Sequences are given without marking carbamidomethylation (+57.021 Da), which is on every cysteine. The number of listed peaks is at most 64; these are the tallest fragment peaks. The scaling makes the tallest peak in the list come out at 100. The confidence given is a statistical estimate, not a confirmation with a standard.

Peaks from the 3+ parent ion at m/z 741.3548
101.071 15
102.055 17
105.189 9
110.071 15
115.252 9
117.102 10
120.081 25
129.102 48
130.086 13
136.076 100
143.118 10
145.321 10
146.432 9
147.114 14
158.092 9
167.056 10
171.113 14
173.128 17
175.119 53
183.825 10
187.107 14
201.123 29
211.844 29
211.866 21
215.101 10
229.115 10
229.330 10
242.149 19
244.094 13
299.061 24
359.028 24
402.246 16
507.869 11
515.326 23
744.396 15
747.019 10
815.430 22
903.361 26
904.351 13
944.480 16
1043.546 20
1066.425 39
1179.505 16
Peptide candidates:
* RVCEQDDYLVEANDLGAVR (99%)
Modifications: only the fixed ones | Elemental formula: C92H148N28O34S | Cleavages seen: 9 of 18 | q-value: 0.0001 | Protein: Ubiquinone biosynthesis protein UbiV (ubiV, Q7WX86) | Observed mass: 2221.043 Da
Marked peaks: [(101.071, "immonium Q"), (102.055, "immonium E"), (120.081, "b2-NH3(2+)"), (136.076, "immonium Y"), (143.118, "int LG-CO"), (158.092, "y1-NH3"), (171.113, "int LG"), (175.119, "y1"), (242.149, "int LGA"), (244.094, "int QD"), (402.246, "y4"), (515.326, "y5"), (744.396, "y7"), (815.430, "y8"), (903.361, "b7"), (944.480, "y9"), (1043.546, "y10"), (1066.425, "b8"), (1179.505, "b9")]

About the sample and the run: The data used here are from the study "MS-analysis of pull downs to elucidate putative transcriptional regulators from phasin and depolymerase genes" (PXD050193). The sample derives from Cupriavidus necator H16. Recorded for this sample: strain: Re2058/pCB113 (derived from H16); material: promoter pull-down eluate from crude protein extract; medium: mineral salts medium with canola oil and urea; treatment: promoter DNA pull-down. The proteins were cleaved with trypsin. Spectrometer: Q Exactive HF. Note that fragments of known charge are reported as if singly charged.